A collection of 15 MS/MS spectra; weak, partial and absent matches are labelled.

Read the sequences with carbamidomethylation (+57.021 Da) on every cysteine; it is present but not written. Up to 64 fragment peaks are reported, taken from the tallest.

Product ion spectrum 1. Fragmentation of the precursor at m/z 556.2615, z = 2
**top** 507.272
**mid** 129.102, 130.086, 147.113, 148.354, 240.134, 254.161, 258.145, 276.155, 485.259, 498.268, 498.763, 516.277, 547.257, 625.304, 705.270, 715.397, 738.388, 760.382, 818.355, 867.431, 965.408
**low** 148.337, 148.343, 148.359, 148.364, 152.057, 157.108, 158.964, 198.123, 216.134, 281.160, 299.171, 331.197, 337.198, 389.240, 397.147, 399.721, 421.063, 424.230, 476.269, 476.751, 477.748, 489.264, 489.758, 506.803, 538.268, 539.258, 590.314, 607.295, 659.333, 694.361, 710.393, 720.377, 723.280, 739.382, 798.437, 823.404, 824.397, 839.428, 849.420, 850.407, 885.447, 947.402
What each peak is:
y1+: 147.11
y2+: 276.16
y3+: 389.24
y4+: 476.27
y5+: 590.31
b2+: 254.16
b6+: 723.28
b8+: 965.41
y1-H2O+: 129.10
y1-NH3+: 130.09
y2-H2O+: 258.15
y6-H3PO4+: 659.33
y7-H3PO4+: 760.38
b3-H2O+: 337.20
b4-H3PO4+: 424.23
b5-H3PO4+: 538.27
b6-H3PO4+: 625.30
b6-H2O+: 705.27
b7-H3PO4+: 738.39
b7-H2O+: 818.36
b8-H3PO4+: 867.43
b8-H2O+: 947.40
precursor-H3PO4++: 507.27
precursor-H2O++: 547.26
b7-H3PO4+ 13C: 739.38
Sequence: RPTS[+79.9663]NSIEK - favoured / RPT[+79.9663]SNSIEK - outside chance
Observed mass: 1110.508 Da

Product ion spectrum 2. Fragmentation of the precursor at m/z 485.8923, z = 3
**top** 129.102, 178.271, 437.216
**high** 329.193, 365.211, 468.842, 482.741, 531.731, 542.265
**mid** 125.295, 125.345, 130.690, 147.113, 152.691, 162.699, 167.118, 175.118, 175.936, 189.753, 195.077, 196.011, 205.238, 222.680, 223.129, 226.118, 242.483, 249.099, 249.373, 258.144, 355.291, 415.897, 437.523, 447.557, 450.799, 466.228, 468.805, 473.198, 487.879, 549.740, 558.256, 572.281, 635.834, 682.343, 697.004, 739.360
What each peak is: no ion series assigned
Sequence: no peptide assigned
Observed mass: 1454.655 Da

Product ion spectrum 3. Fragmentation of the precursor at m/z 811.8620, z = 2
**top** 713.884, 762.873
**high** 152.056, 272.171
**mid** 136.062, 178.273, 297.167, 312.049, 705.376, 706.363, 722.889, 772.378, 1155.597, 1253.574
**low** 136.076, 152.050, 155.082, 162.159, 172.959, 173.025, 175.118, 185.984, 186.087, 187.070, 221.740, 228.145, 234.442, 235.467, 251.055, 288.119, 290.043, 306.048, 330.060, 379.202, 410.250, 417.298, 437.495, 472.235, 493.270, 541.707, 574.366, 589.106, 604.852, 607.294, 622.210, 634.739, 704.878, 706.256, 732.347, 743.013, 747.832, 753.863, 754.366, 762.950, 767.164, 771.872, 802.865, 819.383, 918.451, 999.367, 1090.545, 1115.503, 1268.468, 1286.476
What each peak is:
y1+: 175.12
y2+: 272.17
y9+: 1115.50
b2+: 228.15
b5+: 607.29
b6+: 706.36
y4-H3PO4+: 472.24
y6-H3PO4+: 732.35
y7-H3PO4+: 819.38
y8-H3PO4+: 918.45
b3-H3PO4+: 297.17
b4-H3PO4+: 410.25
b11-H3PO4+: 1253.57
precursor-H3PO4++: 762.87
imm(Y): 136.08
Sequence: RAS[+79.9663]LVVSPYMS[+79.9663]PR - secure
Share of listed intensity explained: 34%
Cleavages seen: 6 of 12
Observed mass: 1621.709 Da
Order taken from the database: R1-A2, S3-L4, S7-S11

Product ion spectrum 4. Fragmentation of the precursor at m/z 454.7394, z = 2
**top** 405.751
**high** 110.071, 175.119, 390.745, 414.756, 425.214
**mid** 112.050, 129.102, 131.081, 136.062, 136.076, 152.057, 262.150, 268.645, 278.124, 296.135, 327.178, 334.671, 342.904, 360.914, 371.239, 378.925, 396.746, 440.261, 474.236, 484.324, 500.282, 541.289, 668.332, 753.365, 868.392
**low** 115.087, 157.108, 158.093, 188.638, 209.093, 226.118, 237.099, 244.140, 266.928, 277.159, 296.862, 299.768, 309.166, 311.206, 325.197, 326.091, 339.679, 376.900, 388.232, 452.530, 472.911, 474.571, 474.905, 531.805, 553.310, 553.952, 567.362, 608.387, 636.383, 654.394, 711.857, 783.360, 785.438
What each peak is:
y1+: 175.12
y3+: 371.24
y4+: 484.32
b2+: 244.14
y1-H2O+: 157.11
y1-NH3+: 158.09
y5-H3PO4+: 567.36
y6-H3PO4+: 654.39
b3-H3PO4+: 327.18
b4-H3PO4+: 440.26
b6-H3PO4+: 636.38
precursor-H3PO4++: 405.75
Sequence: RST[+79.9663]LPVR - probable
Share of listed intensity explained: 31%
Cleavages seen: 4 of 6
Observed mass: 907.464 Da
Order taken from the database: R1-S2, P5-V6

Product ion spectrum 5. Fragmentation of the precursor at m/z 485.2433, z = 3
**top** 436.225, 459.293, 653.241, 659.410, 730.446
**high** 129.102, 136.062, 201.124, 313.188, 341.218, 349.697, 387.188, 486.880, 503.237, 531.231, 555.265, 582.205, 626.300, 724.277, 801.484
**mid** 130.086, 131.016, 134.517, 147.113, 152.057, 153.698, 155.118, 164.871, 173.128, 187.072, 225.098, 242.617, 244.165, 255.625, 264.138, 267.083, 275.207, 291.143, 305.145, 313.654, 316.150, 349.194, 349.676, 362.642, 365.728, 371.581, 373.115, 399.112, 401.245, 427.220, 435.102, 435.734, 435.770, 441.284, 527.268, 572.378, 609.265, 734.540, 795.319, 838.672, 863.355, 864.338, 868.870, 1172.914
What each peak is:
y1+: 147.11
y2+: 275.21
y4+: 459.29
y5+: 572.38
y6+: 659.41
y7+: 730.45
y7++: 365.73
y8+: 801.48
y8++: 401.25
b5+: 582.21
b6+: 653.24
b7+: 724.28
b7++: 362.64
b8+: 795.32
y1-H2O+: 129.10
y1-NH3+: 130.09
y4-H2O+: 441.28
b5-H3PO4++: 242.62
b6-H3PO4+: 555.27
b7-H3PO4+: 626.30
b7-H3PO4++: 313.65
b9-H2O+: 864.34
int SL-CO: 173.13
int SL: 201.12
int PSK: 313.19
Sequence: RS[+79.9663]GSNAAASLPSKK - uncertain / RSGS[+79.9663]NAAASLPSKK - uncertain
Observed mass: 1452.708 Da

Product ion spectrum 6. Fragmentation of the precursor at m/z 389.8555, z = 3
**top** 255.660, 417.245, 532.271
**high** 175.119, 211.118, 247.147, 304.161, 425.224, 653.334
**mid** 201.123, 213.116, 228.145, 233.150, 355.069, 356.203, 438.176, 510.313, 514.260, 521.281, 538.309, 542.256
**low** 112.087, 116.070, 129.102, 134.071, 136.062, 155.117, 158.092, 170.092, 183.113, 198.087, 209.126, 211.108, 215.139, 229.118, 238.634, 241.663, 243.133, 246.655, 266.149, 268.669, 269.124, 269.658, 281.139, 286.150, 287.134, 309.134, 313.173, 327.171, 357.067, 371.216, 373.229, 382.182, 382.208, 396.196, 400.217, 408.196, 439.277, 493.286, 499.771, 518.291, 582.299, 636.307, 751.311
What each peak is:
y1+: 175.12
y2+: 304.16
y3+: 417.25
y3++: 209.13
y4+: 532.27
b2+: 228.15
b3+: 356.20
b6+: 751.31
y1-NH3+: 158.09
y2-H2O+: 286.15
y2-NH3+: 287.13
y3-NH3+: 400.22
y4-H2O+: 514.26
y8-H3PO4++: 499.77
b2-NH3+: 211.12
b3-NH3++: 170.09
b4-H3PO4+: 425.22
b4-H3PO4++: 213.12
b5-H3PO4+: 538.31
b5-H3PO4++: 269.66
b6-H3PO4+: 653.33
b6-H3PO4++: 327.17
int LD-CO: 201.12
int LE-CO: 215.14
int LD: 229.12
int LE: 243.13
imm(R-NH3): 112.09
Sequence: ARQS[+79.9663]LDLER - secure
Share of listed intensity explained: 59%
Cleavages seen: 6 of 8
Observed mass: 1166.545 Da
Order taken from the database: A1-R2, S4-L5

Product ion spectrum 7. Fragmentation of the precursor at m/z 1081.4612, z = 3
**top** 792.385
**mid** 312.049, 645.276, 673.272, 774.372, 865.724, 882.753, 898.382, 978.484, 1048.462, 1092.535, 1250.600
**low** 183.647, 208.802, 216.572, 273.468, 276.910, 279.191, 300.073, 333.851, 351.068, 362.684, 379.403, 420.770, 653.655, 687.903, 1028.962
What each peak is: no ion series assigned
Sequence: unidentified
Observed mass: 3241.362 Da

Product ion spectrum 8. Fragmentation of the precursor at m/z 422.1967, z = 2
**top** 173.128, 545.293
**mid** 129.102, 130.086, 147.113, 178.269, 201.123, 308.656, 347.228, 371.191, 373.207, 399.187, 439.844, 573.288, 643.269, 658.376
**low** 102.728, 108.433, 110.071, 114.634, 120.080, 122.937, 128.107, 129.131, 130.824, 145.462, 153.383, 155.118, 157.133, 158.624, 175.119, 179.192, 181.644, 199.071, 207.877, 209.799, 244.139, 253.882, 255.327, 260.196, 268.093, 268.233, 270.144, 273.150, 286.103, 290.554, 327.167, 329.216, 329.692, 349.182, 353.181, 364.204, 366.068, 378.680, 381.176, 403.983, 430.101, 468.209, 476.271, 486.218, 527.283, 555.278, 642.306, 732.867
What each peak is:
y1+: 147.11
y2+: 260.20
y3+: 347.23
y4+: 476.27
y5+: 643.27
y6++: 378.68
b2+: 201.12
y1-H2O+: 129.10
y1-NH3+: 130.09
y3-H2O+: 329.22
y5-H3PO4+: 545.29
y5-H3PO4++: 273.15
y6-H3PO4+: 658.38
y6-H3PO4++: 329.69
b3-H3PO4+: 270.14
b4-H3PO4+: 399.19
b5-H3PO4+: 486.22
a2+: 173.13
precursor-H3PO4++: 373.21
Sequence: SLS[+79.9663]ESIK - secure
Share of listed intensity explained: 68%
Cleavages seen: 6 of 6
Observed mass: 842.379 Da
Order taken from the database: none

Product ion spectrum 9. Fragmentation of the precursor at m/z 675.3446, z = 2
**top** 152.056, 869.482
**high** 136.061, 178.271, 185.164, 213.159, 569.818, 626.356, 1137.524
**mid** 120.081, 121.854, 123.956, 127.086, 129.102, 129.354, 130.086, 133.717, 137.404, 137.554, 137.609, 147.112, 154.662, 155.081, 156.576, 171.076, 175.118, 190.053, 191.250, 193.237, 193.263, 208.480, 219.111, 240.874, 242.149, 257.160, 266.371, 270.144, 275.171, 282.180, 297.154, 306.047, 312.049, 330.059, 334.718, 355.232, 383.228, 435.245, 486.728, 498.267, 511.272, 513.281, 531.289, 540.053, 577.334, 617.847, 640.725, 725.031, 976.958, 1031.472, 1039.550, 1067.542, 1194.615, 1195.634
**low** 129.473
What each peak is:
y1+: 147.11
y2+: 275.17
y4+: 531.29
y7+: 869.48
y7++: 435.25
y9+: 1137.52
b2+: 213.16
y1-H2O+: 129.10
y1-NH3+: 130.09
y2-H2O+: 257.16
y4-H2O+: 513.28
y9-H3PO4+: 1039.55
y10-H3PO4++: 569.82
b3-H3PO4+: 282.18
b4-H3PO4+: 383.23
a2+: 185.16
precursor-H3PO4++: 626.36
int QIQQ: 498.27
Sequence: IVS[+79.9663]TPQIQQQK - favoured / IVST[+79.9663]PQIQQQK - outside chance
Observed mass: 1348.675 Da

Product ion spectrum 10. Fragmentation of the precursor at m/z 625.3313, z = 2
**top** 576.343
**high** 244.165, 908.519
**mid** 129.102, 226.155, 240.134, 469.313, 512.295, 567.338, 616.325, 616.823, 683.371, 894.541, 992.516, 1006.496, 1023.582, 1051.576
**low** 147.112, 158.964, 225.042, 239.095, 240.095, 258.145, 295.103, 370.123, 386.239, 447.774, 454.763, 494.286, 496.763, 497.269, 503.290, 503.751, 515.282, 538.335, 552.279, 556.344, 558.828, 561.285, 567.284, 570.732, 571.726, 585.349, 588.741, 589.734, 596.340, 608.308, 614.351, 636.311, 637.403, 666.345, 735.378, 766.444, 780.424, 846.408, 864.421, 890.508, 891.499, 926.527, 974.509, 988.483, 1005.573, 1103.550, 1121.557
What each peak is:
y1+: 147.11
y2+: 244.17
y4+: 469.31
y5+: 636.31
y6+: 735.38
y7+: 864.42
y8+: 992.52
y8++: 496.76
y9+: 1121.56
y9++: 561.29
b2+: 258.15
b3+: 386.24
b4+: 515.28
b5+: 614.35
b8+: 1006.50
b8++: 503.75
b9+: 1103.55
b9++: 552.28
y1-H2O+: 129.10
y2-H2O+: 226.16
y5-H3PO4+: 538.34
y6-H3PO4+: 637.40
y7-H3PO4+: 766.44
y7-H2O+: 846.41
y8-H3PO4+: 894.54
y8-H2O+: 974.51
y8-H3PO4++: 447.77
y9-H3PO4+: 1023.58
y9-H3PO4++: 512.30
b2-H2O+: 240.13
b4-H2O+: 497.27
b5-H2O+: 596.34
b6-H3PO4+: 683.37
b7-H3PO4+: 780.42
b8-H3PO4+: 908.52
b8-H2O+: 988.48
b8-H3PO4++: 454.76
b9-H3PO4+: 1005.57
b9-H3PO4++: 503.29
precursor-H3PO4++: 576.34
precursor-H2O++: 616.33
precursor-NH3++: 616.82
Sequence: KEKEVS[+79.9663]PKPK - secure
Share of listed intensity explained: 83%
Cleavages seen: 8 of 9
Observed mass: 1248.648 Da
Order taken from the database: P7-K8

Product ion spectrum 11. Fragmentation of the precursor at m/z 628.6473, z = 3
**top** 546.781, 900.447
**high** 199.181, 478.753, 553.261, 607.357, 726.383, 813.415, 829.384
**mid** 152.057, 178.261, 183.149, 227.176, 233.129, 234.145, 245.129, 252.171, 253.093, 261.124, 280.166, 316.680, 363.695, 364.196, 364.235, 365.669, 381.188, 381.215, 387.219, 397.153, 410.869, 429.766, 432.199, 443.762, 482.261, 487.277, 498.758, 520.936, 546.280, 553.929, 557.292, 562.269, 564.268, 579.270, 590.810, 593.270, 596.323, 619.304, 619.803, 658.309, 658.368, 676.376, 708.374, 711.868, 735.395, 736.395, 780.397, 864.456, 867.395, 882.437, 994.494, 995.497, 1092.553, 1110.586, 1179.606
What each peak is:
y2+: 234.15
y3+: 381.22
y4+: 482.26
y6+: 726.38
y6++: 363.70
y7+: 813.42
y8+: 900.45
y10+: 1110.59
y14++: 829.38
y14+++: 553.26
b2+: 227.18
b3+: 364.24
b5+: 607.36
y6-H2O+: 708.37
y8-H2O+: 882.44
y9-NH3++: 498.76
y11-H3PO4+: 1179.61
y13-H3PO4++: 711.87
y14-H3PO4++: 780.40
b6-H3PO4+: 676.38
b7-H3PO4++: 387.22
b8-H3PO4++: 443.76
b9-H3PO4++: 487.28
b11-H2O++: 619.30
a2+: 199.18
int PF: 245.13
int HD: 253.09
int HDK: 381.19
b11-H2O++ 13C: 619.80
Sequence: LIHDKS[+79.9663]PISSPFTFSK - secure
Share of listed intensity explained: 56%
Cleavages seen: 10 of 15
Observed mass: 1882.920 Da
Order taken from the database: D4-K5, P7-I8, P11-F12, S15-K16

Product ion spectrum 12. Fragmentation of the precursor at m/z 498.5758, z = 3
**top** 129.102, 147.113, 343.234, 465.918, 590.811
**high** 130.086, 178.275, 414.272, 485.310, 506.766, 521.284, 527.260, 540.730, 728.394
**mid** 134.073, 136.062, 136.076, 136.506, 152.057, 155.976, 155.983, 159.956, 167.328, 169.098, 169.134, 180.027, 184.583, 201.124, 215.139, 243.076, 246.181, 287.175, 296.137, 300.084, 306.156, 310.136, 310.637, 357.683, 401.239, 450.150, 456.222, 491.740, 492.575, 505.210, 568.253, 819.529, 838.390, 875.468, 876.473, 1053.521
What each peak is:
y1+: 147.11
y2+: 246.18
y3+: 343.23
y4+: 414.27
y5+: 485.31
y7+: 728.39
y8+: 875.47
y9++: 506.77
b5++: 310.14
b8++: 505.21
b9++: 540.73
y1-H2O+: 129.10
y1-NH3+: 130.09
y11-H3PO4++: 590.81
b5-H3PO4+: 521.28
b8-H3PO4++: 456.22
b9-H3PO4++: 491.74
b10-H3PO4+: 1053.52
b10-H3PO4++: 527.26
precursor-H3PO4+++: 465.92
precursor-H2O+++: 492.58
int AP: 169.10
Sequence: SKS[+79.9663]VHFDQAAPVK - probable / S[+79.9663]KSVHFDQAAPVK - outside chance
Share of listed intensity explained: 66%
Cleavages seen: 8 of 12
Observed mass: 1492.706 Da
Order taken from the database: S1-V4, D7-Q8

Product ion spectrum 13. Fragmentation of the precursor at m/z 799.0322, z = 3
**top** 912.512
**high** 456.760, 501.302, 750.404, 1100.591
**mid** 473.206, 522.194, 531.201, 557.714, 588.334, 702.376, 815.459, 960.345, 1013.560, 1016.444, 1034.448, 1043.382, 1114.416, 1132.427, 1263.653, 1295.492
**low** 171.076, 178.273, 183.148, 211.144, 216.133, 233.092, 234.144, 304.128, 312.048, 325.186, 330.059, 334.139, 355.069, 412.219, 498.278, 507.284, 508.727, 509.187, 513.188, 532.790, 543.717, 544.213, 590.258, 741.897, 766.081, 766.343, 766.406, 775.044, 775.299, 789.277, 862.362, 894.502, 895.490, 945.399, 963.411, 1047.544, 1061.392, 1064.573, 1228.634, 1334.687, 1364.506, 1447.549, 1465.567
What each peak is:
y2+: 234.14
y5+: 501.30
y6+: 588.33
y7+: 702.38
y8+: 815.46
y9+: 912.51
y9++: 456.76
y10+: 1013.56
y10++: 507.28
y11+: 1100.59
y12+: 1263.65
y13+: 1334.69
b2+: 216.13
b7+: 789.28
b9+: 960.35
b10+: 1061.39
b10++: 531.20
b11+: 1132.43
b12+: 1295.49
y9-H2O+: 894.50
y9-NH3+: 895.49
y10-H2O++: 498.28
b9-H3PO4+: 862.36
b10-H3PO4+: 963.41
b10-H2O+: 1043.38
b10-H2O++: 522.19
b11-H3PO4+: 1034.45
b11-H2O+: 1114.42
b11-H2O++: 557.71
b13-H2O+: 1364.51
b14-H2O+: 1465.57
int PL-CO: 183.15
int PL: 211.14
int PLN: 325.19
int PLNS: 412.22
Sequence: KSS[+79.9663]FGSDGNTAYSTPLNSPGLSK - uncertain / KS[+79.9663]SFGSDGNTAYSTPLNSPGLSK - outside chance / KSSFGS[+79.9663]DGNTAYSTPLNSPGLSK - outside chance
Observed mass: 2394.075 Da

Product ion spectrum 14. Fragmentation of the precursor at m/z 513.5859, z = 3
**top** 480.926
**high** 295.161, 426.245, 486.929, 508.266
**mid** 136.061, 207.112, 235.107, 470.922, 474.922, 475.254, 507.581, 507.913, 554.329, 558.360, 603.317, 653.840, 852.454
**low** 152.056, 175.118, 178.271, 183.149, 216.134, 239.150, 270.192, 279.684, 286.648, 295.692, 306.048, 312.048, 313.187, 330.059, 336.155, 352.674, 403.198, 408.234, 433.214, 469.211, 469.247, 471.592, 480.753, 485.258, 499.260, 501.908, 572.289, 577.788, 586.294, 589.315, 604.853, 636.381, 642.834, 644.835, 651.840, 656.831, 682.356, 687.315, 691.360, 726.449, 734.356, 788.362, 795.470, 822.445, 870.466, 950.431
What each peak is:
y1+: 175.12
y5+: 589.32
y5++: 295.16
y6++: 352.67
y7++: 403.20
y9++: 508.27
b2+: 270.19
b6+: 734.36
b8+: 950.43
y4-NH3+: 485.26
y5-NH3+: 572.29
y5-NH3++: 286.65
y6-NH3+: 687.32
y7-NH3+: 788.36
y9-H2O++: 499.26
y11-H3PO4++: 586.29
y12-H3PO4++: 642.83
b4-H3PO4+: 426.25
b6-H3PO4+: 636.38
b8-H3PO4+: 852.45
precursor-H3PO4+++: 480.93
precursor-H2O+++: 507.58
precursor-NH3+++: 507.91
Sequence: RLSS[+79.9663]PLTDSGNRR - probable / RLS[+79.9663]SPLTDSGNRR - outside chance
Share of listed intensity explained: 59%
Cleavages seen: 6 of 12
Observed mass: 1537.736 Da
Order taken from the database: R1-L2, S3-S4, P5-L6, S9-R12

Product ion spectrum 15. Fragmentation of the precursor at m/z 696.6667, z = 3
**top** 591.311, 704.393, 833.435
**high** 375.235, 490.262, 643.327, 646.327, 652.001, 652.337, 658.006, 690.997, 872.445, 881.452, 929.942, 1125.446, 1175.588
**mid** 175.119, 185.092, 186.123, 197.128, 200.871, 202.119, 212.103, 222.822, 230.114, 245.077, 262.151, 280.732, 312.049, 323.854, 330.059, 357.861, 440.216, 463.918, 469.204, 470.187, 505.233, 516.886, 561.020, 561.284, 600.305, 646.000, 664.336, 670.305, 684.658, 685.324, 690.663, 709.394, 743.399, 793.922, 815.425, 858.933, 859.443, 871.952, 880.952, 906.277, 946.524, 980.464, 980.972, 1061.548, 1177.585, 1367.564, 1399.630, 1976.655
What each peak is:
y1+: 175.12
y2+: 262.15
y3+: 375.24
y4+: 490.26
y5+: 591.31
y6+: 704.39
y7+: 833.44
y8+: 946.52
y9+: 1061.55
y10+: 1175.59
y16++: 929.94
y17++: 980.46
b2+: 230.11
y13-H3PO4++: 743.40
y14-H3PO4++: 793.92
y16-H3PO4++: 880.95
b2-H2O+: 212.10
b8-H3PO4+: 815.43
b10-NH3+: 1125.45
b12-NH3+: 1367.56
a2+: 202.12
precursor-H2O+++: 690.66
precursor-NH3+++: 691.00
y16-H3PO4++ 13C: 881.45
y17++ 13C: 980.97
Sequence: QTSSTS[+79.9663]LKNDLELTDLSR - probable / QTSST[+79.9663]SLKNDLELTDLSR - outside chance
Share of listed intensity explained: 58%
Cleavages seen: 12 of 17
Observed mass: 2086.978 Da
Order taken from the database: S3-K8

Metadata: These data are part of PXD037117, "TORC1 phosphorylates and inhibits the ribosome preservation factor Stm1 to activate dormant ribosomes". The study covers Saccharomyces cerevisiae and Homo sapiens. Data were collected on Orbitrap Fusion Lumos.